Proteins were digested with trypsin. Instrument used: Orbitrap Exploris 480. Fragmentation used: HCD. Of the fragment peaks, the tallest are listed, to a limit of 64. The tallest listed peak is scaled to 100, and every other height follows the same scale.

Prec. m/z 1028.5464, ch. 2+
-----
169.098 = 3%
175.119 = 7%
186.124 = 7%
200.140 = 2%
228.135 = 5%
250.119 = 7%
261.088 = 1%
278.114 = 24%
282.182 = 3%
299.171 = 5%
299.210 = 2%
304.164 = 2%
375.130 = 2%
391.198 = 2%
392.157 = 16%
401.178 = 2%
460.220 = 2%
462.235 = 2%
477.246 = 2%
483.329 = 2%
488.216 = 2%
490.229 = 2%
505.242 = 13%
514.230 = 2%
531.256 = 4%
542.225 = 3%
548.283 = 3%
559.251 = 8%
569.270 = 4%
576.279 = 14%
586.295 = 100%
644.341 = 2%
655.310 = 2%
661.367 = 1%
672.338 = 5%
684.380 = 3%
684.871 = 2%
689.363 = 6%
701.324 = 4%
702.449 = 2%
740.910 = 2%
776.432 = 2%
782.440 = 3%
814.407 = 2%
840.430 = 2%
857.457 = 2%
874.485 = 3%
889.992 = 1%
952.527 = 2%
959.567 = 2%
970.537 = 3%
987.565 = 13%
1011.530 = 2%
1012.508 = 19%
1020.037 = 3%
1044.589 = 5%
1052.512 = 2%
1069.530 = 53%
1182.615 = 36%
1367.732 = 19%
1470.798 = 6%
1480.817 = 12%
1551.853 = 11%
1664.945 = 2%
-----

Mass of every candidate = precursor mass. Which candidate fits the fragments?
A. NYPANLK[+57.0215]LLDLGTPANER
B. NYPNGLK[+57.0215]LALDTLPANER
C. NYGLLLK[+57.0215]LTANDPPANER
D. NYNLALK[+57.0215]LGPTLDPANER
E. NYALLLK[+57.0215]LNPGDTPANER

D, which is NYNLALK[+57.0215]LGPTLDPANER. Matched b and y ions by option: 7 for A, 6 for B, 6 for C, 24 for D and 7 for E.

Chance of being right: 0.90
Peak labels:
ion	m/z
int(PA)	169.098
y1+	175.119
int(NL-CO)	200.140
int(NL)	228.135
a2+	250.119
b2-NH3+	261.088
b2+	278.114
int(NLA)	299.171
int(LK[+57.0215])	299.210
y2+	304.164
b3-NH3+	375.130
int(YNL)	391.198
b3+	392.157
y3-NH3+	401.178
int(YNLA)	462.235
a4+	477.246
int(LALK[+57.0215])	483.329
b4-NH3+	488.216
b4+	505.242
a5+	548.283
b5-NH3+	559.251
y5-NH3+	569.270
b5+	576.279
y5+	586.295
a6+	661.367
b6-NH3+	672.338
b6+	689.363
y6+	701.324
y13++	740.910
y14++	776.432
y7+	814.407
b7-NH3+	857.457
b7+	874.485
y16++	889.992
a8+	959.567
b8-NH3+	970.537
b8+	987.565
y9+	1012.508
parent-NH3++	1020.037
b9+	1044.589
y10-NH3+	1052.512
y10+	1069.530
y11+	1182.615
y12+	1367.732
b13+	1470.798
y13+	1480.817
y14+	1551.853
y15+	1664.945